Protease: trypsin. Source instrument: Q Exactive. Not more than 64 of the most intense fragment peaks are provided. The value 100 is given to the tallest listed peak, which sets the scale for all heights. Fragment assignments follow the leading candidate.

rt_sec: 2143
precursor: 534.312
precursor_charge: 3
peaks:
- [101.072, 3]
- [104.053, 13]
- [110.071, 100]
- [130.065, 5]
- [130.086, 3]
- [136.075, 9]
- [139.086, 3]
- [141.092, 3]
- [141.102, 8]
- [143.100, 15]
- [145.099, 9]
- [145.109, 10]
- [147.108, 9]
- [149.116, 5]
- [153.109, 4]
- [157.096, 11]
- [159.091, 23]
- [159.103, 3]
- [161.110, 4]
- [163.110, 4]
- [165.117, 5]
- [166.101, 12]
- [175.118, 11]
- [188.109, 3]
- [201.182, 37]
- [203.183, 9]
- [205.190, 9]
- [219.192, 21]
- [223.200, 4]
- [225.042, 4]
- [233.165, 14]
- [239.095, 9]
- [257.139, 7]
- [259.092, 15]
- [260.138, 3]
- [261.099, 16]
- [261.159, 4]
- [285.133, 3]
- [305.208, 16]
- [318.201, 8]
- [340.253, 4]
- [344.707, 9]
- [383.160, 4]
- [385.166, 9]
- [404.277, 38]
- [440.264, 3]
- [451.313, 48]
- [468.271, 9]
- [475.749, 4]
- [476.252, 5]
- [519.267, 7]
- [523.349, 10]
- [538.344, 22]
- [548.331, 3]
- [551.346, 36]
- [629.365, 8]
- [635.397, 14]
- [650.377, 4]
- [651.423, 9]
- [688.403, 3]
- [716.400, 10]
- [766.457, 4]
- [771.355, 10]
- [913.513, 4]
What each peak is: {"451.313": "y1", "651.423": "y3", "766.457": "y4", "913.513": "y5", "404.277": "b1", "551.346": "b2", "688.403": "b3", "344.707": "b3^2", "475.749": "b5^2", "519.267": "b6^2", "523.349": "a2", "110.071": "Imm-H", "305.208": "intact tag"}
ID: [+304.2054]-VFHFDSIK[+304.2054]
How sure: 99%
Not ruled out: -
Mods: an iTRAQ 8-plex tag on the N-terminus and an iTRAQ 8-plex tag on K8
Formula: C62[13C]14H117N17[15N]2O18
Calculated mass: 1599.9234 Da
Share of listed intensity explained: 39%
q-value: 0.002
Source protein: Antithrombin-III (serpinC1, A0A4D6D1B9)
Protein positions: 121-128
Organism: Ctenopharyngodon idella
Precursor neutral mass: 1599.914 Da
Residues whose order the peaks leave open: none